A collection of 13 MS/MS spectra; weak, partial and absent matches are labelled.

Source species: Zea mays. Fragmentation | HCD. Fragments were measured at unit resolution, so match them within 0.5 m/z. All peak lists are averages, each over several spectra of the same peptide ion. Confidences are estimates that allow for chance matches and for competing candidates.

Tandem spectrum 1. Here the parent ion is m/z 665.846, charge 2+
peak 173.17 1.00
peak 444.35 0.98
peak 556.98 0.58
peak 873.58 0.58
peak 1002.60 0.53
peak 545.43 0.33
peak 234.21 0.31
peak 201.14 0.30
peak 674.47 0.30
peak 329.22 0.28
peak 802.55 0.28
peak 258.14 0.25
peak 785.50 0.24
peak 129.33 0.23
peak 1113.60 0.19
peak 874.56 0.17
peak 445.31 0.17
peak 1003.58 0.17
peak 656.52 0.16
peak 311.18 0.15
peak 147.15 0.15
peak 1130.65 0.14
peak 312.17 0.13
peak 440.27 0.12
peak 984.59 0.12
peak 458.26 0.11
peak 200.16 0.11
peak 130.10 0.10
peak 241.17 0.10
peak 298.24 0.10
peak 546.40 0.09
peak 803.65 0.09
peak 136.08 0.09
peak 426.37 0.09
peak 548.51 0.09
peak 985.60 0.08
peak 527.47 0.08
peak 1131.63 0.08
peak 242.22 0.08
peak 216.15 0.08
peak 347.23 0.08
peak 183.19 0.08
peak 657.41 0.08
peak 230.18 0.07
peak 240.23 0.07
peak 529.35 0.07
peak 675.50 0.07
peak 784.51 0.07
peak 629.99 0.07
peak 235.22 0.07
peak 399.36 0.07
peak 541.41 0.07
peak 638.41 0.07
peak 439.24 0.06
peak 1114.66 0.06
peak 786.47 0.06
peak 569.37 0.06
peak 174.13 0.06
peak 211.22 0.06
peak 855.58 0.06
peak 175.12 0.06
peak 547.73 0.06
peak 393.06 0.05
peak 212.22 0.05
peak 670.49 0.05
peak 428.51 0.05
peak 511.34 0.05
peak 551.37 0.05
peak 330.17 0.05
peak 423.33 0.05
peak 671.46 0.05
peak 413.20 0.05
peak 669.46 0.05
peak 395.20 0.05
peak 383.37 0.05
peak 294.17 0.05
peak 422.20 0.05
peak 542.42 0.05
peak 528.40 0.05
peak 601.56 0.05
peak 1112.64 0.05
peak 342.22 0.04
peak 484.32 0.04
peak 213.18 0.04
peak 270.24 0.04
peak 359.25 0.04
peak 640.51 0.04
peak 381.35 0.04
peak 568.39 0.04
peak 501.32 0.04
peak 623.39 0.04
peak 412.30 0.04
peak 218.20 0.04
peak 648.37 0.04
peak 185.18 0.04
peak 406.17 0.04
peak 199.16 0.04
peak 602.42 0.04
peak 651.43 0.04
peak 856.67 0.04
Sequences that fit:
* SLQEAQETPLSK (99%)
Molecular formula: C56H95N15O22
Fragment assignments:
147.15  y1
173.17  a2
183.19  b2-18
201.14  b2
216.15  y2-18
234.21  y2
311.18  b3-18
329.22  b3
347.23  y3
426.37  y4-18
440.27  b4-18
444.35  y4
445.31  y4 13C
458.26  b4
501.32  a5
511.34  b5-18
527.47  y5-18
529.35  b5
545.43  y5
546.40  y5 13C
556.98  y10-18(2+)
674.47  y6
675.50  y6 13C
784.51  y7-18
785.50  y7-17
786.47  b7
802.55  y7
803.65  y7 13C
855.58  y8-18
856.67  y8-18 13C
873.58  y8
874.56  y8 13C
984.59  b9
1002.60  y9
1003.58  y9 13C
1112.64  y10-18
1113.60  y10-17
1114.66  y10-17 13C
1130.65  y10
1131.63  y10 13C

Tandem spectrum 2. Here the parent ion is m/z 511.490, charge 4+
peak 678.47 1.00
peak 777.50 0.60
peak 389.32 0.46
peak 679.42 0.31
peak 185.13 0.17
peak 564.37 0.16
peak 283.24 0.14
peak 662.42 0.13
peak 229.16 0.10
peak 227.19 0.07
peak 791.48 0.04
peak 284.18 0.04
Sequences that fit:
* RHGDVLVLDC(+57.02)AENMNDGK (60%)
Fragment assignments:
389.32  b7(2+) or b10(3+)
564.37  y5
678.47  y6 or b6
777.50  b7

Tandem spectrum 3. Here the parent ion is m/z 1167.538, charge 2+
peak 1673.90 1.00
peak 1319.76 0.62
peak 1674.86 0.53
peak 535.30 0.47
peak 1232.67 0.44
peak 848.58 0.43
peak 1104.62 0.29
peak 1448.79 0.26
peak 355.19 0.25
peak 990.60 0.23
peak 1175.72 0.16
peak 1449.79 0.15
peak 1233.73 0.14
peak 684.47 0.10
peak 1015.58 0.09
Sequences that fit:
* SEGVSSNPQESGANAAAELSTAEK (90%)
Molecular formula: C93H152N28O42
Fragment assignments:
355.19  b4-18
535.30  y5
848.58  y8
990.60  y10
1015.58  b10
1104.62  y11
1175.72  y12
1232.67  y13
1233.73  y13 13C
1319.76  y14
1448.79  y15
1449.79  y15 13C
1673.90  y17
1674.86  y17 13C

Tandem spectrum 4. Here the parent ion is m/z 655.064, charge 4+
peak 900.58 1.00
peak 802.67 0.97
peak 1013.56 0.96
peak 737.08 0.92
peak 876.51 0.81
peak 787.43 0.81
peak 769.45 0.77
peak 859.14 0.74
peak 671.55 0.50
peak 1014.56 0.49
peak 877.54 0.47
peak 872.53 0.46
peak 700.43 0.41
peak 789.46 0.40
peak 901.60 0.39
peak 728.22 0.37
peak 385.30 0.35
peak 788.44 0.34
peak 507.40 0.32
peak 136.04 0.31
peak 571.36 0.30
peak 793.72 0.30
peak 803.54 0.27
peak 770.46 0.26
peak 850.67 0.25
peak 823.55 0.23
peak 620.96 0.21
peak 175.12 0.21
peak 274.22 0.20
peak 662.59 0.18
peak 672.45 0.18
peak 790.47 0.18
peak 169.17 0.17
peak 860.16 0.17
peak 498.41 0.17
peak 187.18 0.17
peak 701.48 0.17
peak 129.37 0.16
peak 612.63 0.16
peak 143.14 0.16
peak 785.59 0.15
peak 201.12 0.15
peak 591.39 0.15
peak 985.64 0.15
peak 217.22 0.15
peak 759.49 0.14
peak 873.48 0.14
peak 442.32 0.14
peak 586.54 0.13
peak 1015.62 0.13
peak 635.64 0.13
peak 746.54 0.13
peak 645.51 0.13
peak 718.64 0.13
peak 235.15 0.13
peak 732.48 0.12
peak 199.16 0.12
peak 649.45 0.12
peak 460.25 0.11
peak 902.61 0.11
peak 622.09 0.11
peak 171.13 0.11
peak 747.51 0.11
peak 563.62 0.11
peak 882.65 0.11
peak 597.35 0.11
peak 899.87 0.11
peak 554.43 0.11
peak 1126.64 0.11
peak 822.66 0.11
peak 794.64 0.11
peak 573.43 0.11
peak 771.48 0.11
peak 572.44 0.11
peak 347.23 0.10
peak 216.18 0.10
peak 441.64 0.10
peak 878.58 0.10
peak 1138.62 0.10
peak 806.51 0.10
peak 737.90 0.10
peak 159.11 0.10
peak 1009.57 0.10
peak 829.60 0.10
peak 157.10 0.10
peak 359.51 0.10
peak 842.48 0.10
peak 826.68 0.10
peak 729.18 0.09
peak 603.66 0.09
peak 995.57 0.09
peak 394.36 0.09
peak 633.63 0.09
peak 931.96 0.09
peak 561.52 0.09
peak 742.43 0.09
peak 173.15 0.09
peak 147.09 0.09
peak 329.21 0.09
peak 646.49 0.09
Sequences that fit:
* RVEGEESLLMMTN(+0.98)LHSGSQNEVR (90%)
* RVEGEESLLMMTNLHSGSQN(+0.98)EVR (5%)
* RVEGEESLLMMTNLHSGSQ(+0.98)NEVR (5%)
Molecular formula: C106H177N33O40S2
Fragment assignments (best match):
175.12  y1
274.22  y2
385.30  b3
394.36  b7(2+)
442.32  b4
507.40  b9(2+) or y9(2+)
571.36  b5
572.44  b5 13C
645.51  y5
700.43  b6
701.48  b6 13C
732.48  y6
746.54  b13(2+)
769.45  b7-18
770.46  b7-18 13C
787.43  b7
788.44  b7 13C
789.46  y7
790.47  y7 13C
802.67  y14(2+) or b14(2+)
876.51  y8
877.54  y8 13C
900.58  b8
901.60  b8 13C
985.64  a9
995.57  b9-18 or y9-18
1013.56  y9 or b9
1126.64  y10

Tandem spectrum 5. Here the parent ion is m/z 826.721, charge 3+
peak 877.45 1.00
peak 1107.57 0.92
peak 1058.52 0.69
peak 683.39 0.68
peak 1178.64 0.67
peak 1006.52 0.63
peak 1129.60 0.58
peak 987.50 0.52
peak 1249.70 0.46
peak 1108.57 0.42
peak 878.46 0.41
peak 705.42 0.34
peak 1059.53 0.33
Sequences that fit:
* SASTEPEKDAAAAAATEGDEKTEAK (90%)
Molecular formula: C100H164N28O45
Fragment assignments:
705.42  y6
877.45  y8
878.46  y8 13C
1006.52  y9
1107.57  y10
1108.57  y10 13C
1178.64  y11
1249.70  y12

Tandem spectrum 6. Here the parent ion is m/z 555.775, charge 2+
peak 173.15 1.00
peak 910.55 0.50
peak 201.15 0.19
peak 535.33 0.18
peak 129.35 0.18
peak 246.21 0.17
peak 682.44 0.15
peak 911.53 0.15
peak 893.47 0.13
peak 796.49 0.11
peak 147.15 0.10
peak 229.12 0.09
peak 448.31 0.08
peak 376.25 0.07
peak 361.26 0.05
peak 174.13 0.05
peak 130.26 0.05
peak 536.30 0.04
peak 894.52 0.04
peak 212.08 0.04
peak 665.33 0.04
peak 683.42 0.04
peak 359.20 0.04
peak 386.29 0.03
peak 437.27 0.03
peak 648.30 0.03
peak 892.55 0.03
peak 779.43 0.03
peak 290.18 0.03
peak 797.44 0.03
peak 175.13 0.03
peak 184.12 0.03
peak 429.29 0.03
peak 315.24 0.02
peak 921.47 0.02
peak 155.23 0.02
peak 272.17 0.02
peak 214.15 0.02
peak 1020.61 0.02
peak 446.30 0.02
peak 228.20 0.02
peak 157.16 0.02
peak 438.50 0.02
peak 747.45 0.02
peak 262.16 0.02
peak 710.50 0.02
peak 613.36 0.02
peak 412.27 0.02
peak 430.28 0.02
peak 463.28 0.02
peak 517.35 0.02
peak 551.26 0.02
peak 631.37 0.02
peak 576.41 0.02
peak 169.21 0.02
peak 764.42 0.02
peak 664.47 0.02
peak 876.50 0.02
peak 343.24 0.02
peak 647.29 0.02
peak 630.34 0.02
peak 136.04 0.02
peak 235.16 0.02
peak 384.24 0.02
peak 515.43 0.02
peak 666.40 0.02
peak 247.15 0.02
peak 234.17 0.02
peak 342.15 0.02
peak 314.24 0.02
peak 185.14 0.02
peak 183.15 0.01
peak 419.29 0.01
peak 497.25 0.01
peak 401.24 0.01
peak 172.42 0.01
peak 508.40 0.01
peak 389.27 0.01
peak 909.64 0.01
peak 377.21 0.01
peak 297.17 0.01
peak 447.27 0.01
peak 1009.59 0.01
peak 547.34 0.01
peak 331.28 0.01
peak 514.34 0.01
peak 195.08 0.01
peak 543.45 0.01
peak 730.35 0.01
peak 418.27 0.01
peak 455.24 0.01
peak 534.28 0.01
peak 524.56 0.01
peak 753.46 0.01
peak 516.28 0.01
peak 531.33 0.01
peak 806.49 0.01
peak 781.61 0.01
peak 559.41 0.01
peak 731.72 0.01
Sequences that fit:
* TVNNFSSDVK (99%)
Molecular formula: C47H75N13O18
Fragment assignments:
147.15  y1
173.15  a2
201.15  b2
228.20  y2-18
229.12  y2-17
246.21  y2
315.24  b3
361.26  y3
412.27  b4-17
429.29  b4
448.31  y4
535.33  y5
536.30  y5 13C
665.33  y6-17
666.40  y6-17 13C
682.44  y6
683.42  y6 13C
779.43  y7-17
796.49  y7
797.44  y7 13C
892.55  y8-18
893.47  y8-17
894.52  y8-17 13C
910.55  y8
911.53  y8 13C

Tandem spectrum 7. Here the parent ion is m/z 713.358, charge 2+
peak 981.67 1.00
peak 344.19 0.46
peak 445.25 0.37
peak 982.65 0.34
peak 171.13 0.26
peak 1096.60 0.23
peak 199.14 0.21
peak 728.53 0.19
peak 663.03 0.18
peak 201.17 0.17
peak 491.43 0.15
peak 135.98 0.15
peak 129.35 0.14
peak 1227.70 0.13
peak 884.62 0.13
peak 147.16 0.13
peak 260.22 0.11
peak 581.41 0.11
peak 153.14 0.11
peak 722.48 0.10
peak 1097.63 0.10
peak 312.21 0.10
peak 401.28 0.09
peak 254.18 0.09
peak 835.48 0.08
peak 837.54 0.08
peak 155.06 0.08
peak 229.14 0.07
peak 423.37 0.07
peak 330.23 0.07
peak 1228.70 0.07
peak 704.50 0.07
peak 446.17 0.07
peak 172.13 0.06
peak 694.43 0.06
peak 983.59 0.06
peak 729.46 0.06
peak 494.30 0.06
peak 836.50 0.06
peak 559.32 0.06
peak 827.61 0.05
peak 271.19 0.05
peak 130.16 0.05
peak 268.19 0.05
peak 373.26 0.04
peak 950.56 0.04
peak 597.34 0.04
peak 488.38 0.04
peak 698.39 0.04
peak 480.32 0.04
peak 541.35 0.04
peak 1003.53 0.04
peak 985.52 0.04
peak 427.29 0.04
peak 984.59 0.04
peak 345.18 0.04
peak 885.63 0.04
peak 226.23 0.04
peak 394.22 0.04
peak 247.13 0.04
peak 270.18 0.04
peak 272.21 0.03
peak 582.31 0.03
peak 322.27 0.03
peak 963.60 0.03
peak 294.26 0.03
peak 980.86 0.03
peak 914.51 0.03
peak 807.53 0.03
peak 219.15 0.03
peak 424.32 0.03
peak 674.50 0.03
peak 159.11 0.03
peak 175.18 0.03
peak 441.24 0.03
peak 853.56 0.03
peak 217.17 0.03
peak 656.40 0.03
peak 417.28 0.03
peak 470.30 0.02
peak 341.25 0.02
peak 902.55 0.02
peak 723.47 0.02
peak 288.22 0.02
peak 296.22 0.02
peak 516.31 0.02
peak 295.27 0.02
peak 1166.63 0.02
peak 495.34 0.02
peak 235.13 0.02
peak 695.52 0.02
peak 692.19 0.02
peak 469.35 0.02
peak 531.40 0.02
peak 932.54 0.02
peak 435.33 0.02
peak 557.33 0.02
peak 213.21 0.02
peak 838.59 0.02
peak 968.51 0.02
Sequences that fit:
* TPMDPGVFSAYLK (99%)
Molecular formula: C66H100N14O19S
Fragment assignments:
135.98  Y immonium
147.16  y1
171.13  a2
199.14  b2
260.22  y2
312.21  b3-18
330.23  b3
417.28  a4
423.37  y3
424.32  y3 13C
427.29  b4-18
445.25  b4
446.17  b4 13C
491.43  y9(2+)
494.30  y4
495.34  y4 13C
581.41  y5
582.31  y5 13C
663.03  y12(2+)
698.39  b7
728.53  y6
729.46  y6 13C
827.61  y7
884.62  y8
885.63  y8 13C
914.51  b9-18
932.54  b9
963.60  y9-18
981.67  y9
982.65  y9 13C
985.52  b10-18
1003.53  b10
1096.60  y10
1097.63  y10 13C
1166.63  b11
1227.70  y11
1228.70  y11 13C

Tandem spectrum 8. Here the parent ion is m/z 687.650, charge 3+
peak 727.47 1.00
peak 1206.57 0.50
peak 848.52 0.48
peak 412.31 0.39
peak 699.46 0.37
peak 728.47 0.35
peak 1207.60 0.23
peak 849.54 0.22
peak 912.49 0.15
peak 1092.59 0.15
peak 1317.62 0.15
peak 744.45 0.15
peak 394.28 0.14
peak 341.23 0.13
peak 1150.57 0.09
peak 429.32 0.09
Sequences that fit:
* RPASWEQGGDEYDYLFK (90%)
Molecular formula: C94H129N23O30
Fragment assignments:
394.28  b4-18
412.31  b4
699.46  a6
727.47  b6
728.47  b6 13C
848.52  y6
849.54  y6 13C
912.49  b8
1092.59  y8
1206.57  y10
1207.60  y10 13C
1317.62  y11-17

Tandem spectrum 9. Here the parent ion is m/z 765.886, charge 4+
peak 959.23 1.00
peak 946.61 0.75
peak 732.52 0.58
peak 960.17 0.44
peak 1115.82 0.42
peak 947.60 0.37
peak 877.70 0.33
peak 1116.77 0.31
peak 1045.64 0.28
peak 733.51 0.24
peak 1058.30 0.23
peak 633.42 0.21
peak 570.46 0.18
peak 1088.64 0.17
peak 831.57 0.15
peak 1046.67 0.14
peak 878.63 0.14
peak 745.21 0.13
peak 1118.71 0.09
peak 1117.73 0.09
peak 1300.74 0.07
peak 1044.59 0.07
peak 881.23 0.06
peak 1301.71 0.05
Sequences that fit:
* RLALDYVDVVYC(+57.02)HRPDASTPVEETVR (90%)
Molecular formula: C133H210N38O43S
Fragment assignments:
633.42  y5
732.52  y6 or b6
831.57  b7
877.70  y15(2+)
881.23  b14(2+)
946.61  b8
947.60  b8 13C
959.23  y16(2+)
1045.64  b9
1046.67  b9 13C
1058.30  y18(2+)
1088.64  y10
1115.82  y19(2+)
1300.74  y12
1301.71  y12 13C

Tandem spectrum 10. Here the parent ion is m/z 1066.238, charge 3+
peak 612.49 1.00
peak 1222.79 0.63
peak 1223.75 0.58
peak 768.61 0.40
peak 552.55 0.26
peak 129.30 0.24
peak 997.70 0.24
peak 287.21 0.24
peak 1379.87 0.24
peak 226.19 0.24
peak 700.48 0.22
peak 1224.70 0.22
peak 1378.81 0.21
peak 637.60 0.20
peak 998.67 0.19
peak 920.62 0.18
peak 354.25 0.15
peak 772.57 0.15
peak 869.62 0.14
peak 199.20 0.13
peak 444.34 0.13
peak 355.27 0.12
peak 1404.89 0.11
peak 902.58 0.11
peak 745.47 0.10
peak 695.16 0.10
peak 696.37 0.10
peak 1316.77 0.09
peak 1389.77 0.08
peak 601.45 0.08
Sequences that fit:
* RFGQSPVFIASTLVEDGGLPQGAAADPAALIK (90%)
Molecular formula: C144H230N38O44
Fragment assignments:
129.30  a1 or y1-18
287.21  b2-17
444.34  y4
552.55  b10(2+)
612.49  y6
637.60  b12-18(2+)
772.57  b7
869.62  y9
902.58  b8-17
997.70  y11
998.67  y11 13C
1222.79  y13
1223.75  y13 13C
1404.89  b13

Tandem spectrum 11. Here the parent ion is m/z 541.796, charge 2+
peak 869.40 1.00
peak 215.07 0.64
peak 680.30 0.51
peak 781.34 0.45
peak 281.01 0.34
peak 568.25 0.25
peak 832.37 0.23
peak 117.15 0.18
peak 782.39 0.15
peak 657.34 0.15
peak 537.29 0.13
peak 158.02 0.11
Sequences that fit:
* TLSTLSFSAR (90%)
Molecular formula: C47H79N13O16
Fragment assignments:
158.02  y1-17
215.07  b2
680.30  y6
781.34  y7
782.39  y7 13C

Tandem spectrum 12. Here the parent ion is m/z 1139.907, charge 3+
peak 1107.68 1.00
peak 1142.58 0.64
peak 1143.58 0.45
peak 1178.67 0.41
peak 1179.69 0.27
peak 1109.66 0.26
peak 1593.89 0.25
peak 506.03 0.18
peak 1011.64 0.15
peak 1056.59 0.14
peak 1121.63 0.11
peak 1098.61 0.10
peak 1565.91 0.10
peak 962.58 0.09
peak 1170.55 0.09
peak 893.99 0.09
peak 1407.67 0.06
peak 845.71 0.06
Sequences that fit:
* RTGFSSGPPPASPPAGGAPSYNSVAPPPDEIQLAK (60%)
Fragment assignments:
506.03  y9(2+)
845.71  b19(2+)
1107.68  y10
1142.58  b12
1143.58  b12 13C
1178.67  y11
1179.69  y11 13C
1407.67  b15

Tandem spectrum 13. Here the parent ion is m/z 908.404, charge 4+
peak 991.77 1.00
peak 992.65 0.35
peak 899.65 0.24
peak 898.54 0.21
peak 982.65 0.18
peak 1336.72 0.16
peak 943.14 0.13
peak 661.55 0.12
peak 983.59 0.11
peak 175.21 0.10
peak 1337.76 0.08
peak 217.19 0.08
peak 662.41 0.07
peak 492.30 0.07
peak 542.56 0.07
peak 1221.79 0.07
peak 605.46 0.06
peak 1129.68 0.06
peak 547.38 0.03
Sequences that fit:
* TTSGYLGSEFQESM(+15.99)DPSFSQVHAETPTSATEHR (60%)
Fragment assignments:
175.21  y1
492.30  b5-18
542.56  y4
605.46  b6-18
661.55  y18(3+)
898.54  y8
899.65  y16(2+)
943.14  y17(2+)
991.77  y18(2+)
1221.79  y22-18(2+)
1336.72  y12
1337.76  y12 13C